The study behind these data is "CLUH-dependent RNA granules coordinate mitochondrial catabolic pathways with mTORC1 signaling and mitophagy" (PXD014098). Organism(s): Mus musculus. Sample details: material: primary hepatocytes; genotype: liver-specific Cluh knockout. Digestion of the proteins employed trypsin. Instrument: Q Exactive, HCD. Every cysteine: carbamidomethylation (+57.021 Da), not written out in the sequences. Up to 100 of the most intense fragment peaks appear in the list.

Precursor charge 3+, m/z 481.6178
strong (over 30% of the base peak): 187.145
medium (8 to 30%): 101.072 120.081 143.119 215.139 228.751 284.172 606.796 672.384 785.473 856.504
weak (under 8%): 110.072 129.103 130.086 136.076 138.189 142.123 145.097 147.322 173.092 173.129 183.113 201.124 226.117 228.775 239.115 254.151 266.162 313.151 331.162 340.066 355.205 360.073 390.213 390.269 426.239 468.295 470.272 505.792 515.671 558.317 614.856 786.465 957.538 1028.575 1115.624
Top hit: TILSATALGFLAHK [99%]
PTMs: none | Formula: C67H111N17O18 | Calculated monoisotopic mass: 1441.8293 Da | Mass error: +1.6 ppm | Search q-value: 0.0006 | Organism: Mus musculus | Observed mass: 1441.832 Da | Termini: one end was not made by the enzyme | Order not shown by the fragments: T1-I2, G9-F10, H13-K14
Interpreted peaks: immonium H 110.072, immonium F 120.081, y(1)-H2O 129.103, y(1)-NH3 130.086, int. AT-CO 145.097, int. AT 173.092, int. LS-CO 173.129, int. LS-H2O 183.113, a(2) 187.145, int. LS 201.124, b(2) 215.139, y(2)-H2O 266.162, y(2) 284.172, int. SATA 331.162, y(3) 355.205, y(4) 468.295, y(9)-H2O++ 470.272, y(10)-H2O++ 505.792, y(11)++ 558.317, y(12)++ 614.856, y(6) 672.384, y(7) 785.473, y(8) 856.504, y(9) 957.538, y(10) 1028.575, y(11) 1115.624